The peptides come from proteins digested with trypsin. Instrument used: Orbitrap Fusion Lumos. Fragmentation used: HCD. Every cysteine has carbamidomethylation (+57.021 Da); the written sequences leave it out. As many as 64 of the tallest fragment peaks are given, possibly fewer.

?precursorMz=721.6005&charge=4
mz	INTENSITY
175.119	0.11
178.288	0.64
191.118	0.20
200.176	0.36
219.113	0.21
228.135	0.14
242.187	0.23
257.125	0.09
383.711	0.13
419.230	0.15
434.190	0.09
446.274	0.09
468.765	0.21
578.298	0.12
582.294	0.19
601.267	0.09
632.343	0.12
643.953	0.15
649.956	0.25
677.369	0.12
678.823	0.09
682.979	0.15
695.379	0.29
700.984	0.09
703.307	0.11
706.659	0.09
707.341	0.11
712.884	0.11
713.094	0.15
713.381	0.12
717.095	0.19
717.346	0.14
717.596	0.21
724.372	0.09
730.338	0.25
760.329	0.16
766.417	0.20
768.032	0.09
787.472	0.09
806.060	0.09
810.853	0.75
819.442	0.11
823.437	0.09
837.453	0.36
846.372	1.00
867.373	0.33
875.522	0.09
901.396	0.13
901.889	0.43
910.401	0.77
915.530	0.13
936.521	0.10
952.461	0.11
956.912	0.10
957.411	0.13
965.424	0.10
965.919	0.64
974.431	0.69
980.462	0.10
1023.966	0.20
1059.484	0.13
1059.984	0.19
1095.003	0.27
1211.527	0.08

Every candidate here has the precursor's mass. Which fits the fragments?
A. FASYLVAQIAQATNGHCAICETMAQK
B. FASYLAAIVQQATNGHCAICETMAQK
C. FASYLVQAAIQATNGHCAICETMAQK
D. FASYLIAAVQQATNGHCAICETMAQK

Choice D (FASYLIAAVQQATNGHCAICETMAQK). A count of matched b and y ions gives 15 for A, 22 for B, 15 for C and 27 for D.

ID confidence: 0.99
Ion assignments: a2 (191.118); b2 (219.113); int(VQ) (228.135); int(QQ) (257.125); y7 2+ (434.190); y5 (578.298); b5 (582.294); y17 3+ (649.956); b6-H2O (677.369); y18 3+ (682.979); b6 (695.379); y12 2+ (703.307); y19 3+ (706.659); y6 (707.341); precursor-H2O 4+ (717.095); precursor-NH3 4+ (717.346); precursor-NH3 4+ isotope (717.596); y20 3+ (730.338); y13 2+ (760.329); b7 (766.417); y21 3+ (768.032); y14 2+ (810.853); b8-H2O (819.442); b8 (837.453); y15 2+ (846.372); y7 (867.373); y16-H2O 2+ (901.396); y16-NH3 2+ (901.889); y16 2+ (910.401); b9 (936.521); b18 2+ (952.461); y17-H2O 2+ (965.424); y17-NH3 2+ (965.919); y17 2+ (974.431); y8 (980.462); y18 2+ (1023.966); y19 2+ (1059.484); y19 2+ isotope (1059.984); y20 2+ (1095.003); y10 (1211.527)